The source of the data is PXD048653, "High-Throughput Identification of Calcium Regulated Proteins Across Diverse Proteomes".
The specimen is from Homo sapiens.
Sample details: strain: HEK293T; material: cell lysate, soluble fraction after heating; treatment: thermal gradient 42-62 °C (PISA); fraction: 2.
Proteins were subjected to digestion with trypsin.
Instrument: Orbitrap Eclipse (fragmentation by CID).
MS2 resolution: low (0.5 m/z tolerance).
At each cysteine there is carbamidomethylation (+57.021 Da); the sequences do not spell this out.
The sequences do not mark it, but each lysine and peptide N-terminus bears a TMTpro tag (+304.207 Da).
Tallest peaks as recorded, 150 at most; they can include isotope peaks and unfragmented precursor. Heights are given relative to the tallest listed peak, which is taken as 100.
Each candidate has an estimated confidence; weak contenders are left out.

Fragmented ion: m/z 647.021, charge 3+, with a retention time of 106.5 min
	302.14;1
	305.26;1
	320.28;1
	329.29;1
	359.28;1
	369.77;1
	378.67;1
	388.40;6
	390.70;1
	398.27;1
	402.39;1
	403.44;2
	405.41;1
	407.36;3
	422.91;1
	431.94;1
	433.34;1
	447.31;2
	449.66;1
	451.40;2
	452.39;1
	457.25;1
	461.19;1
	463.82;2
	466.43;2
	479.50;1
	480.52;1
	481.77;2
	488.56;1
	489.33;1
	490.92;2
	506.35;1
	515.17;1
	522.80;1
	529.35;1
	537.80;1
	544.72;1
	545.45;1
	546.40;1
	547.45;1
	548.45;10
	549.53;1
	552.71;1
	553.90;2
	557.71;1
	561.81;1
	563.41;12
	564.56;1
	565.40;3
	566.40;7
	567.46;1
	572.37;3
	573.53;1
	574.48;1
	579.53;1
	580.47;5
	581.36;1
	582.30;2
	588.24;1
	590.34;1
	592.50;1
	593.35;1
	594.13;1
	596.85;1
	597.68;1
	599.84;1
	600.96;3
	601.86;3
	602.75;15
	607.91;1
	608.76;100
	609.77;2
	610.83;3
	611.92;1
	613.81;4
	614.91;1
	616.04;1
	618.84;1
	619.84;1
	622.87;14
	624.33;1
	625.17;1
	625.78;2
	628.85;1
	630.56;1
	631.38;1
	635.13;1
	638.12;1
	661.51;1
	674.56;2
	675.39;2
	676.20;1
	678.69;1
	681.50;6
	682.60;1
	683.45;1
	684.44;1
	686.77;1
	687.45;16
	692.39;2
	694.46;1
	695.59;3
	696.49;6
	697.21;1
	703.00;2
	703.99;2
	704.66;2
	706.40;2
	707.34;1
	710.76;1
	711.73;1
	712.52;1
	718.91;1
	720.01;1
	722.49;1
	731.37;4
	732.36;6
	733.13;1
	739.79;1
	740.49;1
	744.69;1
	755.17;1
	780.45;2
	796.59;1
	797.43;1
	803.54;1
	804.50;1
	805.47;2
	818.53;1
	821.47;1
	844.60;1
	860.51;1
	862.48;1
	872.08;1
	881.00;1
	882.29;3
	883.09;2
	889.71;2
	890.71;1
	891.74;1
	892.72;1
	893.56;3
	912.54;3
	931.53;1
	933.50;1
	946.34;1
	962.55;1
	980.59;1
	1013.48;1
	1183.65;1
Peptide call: CSDIISYTFKP
Assignment confidence: 90%
PTMs: only the fixed ones
Chemical formula: C76[13C]14H141N15[15N]4O25S
Theoretical neutral mass: 1938.0418 Da
Explained intensity: 48%
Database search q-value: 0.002
Protein match: Gem-associated protein 7 (GEMIN7, Q9H840)
Residues: 121-131
Taxon: Homo sapiens
Observed mass: 1938.041 Da
Stretches of unproven order: C1-I4, Y7-T8
Marked peaks: 608.76 b10^3+; 687.45 b9-18^2+; 622.87 b8^2+; 563.41 b7-18^2+; 548.45 y2; 696.49 b9^2+; 580.47 y7^2+; 912.54 b10^2+; 695.59 y3; 893.56 b5; 481.77 b6-18^2+; 490.92 b6^2+; 549.53 y2 M+1